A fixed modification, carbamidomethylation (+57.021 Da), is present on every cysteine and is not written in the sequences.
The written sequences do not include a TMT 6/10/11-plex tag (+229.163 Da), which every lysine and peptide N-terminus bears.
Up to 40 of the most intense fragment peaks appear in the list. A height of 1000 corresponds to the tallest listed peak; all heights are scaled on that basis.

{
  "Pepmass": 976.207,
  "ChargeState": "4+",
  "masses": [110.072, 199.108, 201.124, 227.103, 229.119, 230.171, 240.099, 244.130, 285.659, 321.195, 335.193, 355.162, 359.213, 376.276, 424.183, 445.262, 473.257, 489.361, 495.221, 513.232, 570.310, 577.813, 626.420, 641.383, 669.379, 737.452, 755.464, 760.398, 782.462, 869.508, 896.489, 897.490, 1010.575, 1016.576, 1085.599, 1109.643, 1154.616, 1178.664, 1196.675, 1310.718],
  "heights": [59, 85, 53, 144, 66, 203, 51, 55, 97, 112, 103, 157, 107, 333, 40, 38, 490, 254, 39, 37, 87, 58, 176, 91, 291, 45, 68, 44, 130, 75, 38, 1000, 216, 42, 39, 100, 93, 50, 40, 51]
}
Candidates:
1. ENPVLDIVSNPEQSAVEQGDS(ph)NSS(ph)FNEHLK (25%)
2. ENPVLDIVSNPEQSAVEQGDSNS(ph)S(ph)FNEHLK (20%)
3. ENPVLDIVSNPEQS(ph)AVEQGDSNSS(ph)FNEHLK (20%)
4. ENPVLDIVSNPEQS(ph)AVEQGDS(ph)NSSFNEHLK (10%)
The peaks do not settle the modification site.
Neutral mass: 3900.799 Da
Annotated peaks (top candidate): y1 376.276 | y2 489.361 | y3 626.420 | y4 755.464 | y5 869.508 | y6 1016.576 | b1 359.213 | b2 473.257 | b3 570.310 | b4 669.379 | b5 782.462 | b6 897.490 | b7 1010.575 | b8 1109.643 | b9 1196.675 | b10 1310.718 | y4-H2O 737.452 | y7-H3PO4 1085.599 | b9-H2O 1178.664 | a2 445.262 | a4 641.383 | PE-CO internal 199.108 | LD-CO internal 201.124 | PE internal 227.103 | LD internal 229.119 | PEQ internal 355.162 | PEQSA internal 513.232 | imm. H 110.072 | tag ion 230.171

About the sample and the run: Derived from Mus musculus. Sample conditions: strain: C57BL/6J; material: pancreatic islets.